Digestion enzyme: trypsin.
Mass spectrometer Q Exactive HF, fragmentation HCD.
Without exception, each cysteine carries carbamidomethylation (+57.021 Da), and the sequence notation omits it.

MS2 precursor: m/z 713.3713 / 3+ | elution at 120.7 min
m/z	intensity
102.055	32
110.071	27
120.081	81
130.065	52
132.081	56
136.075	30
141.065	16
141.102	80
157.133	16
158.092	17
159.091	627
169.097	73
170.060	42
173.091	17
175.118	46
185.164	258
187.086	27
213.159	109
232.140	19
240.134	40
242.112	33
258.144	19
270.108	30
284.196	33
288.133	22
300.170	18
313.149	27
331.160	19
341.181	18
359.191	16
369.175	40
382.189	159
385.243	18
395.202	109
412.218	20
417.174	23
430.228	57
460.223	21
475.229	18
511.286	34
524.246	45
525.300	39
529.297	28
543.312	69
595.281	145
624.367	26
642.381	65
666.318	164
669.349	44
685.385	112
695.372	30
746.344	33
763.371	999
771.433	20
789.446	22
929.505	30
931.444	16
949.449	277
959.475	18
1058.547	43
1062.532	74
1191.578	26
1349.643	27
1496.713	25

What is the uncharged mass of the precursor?
By the relation M = (m/z − 1.00728) × 3, M is 2137.092 Da.

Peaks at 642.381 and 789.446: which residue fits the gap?
The gap equals 147.065 and corresponds to phenylalanine (F), which has a residue mass of 147.068.

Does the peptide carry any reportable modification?
No.

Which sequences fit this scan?
VIATSAVFGTEIWPAAEYGR - confident

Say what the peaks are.
763.371: y7+
159.091: W immonium
949.449: y8+
185.164: a2+
666.318: y6+
382.189: y7++
595.281: y5+
395.202: y3+
213.159: b2+
120.081: F immonium
141.102: internal-PA-CO
1062.532: y9+
169.097: internal-PA
543.312: b6+
642.381: b7+
175.118: y1+
524.246: y4+
1058.547: b11-H2O+
369.175: internal-PAAE
240.134: internal-PAA
525.300: b6-H2O+
746.344: y7-NH3+
284.196: b3+
102.055: E immonium
136.075: Y immonium
929.505: b10-H2O+
1349.643: y12+
624.367: b7-H2O+
1191.578: y10+
1496.713: y13+
789.446: b8+
771.433: b8-H2O+
258.144: internal-SAV
232.140: y2+
331.160: internal-ATSA
475.229: y8++
385.243: b4+
300.170: internal-IW
173.091: internal-AT
158.092: y1-NH3+
931.444: y8-H2O+
359.191: internal-TSAV

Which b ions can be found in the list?
b2, b3, b4, b6, b7 and b8.

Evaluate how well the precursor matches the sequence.
Calc. m/z 713.3687, error +3.6 ppm.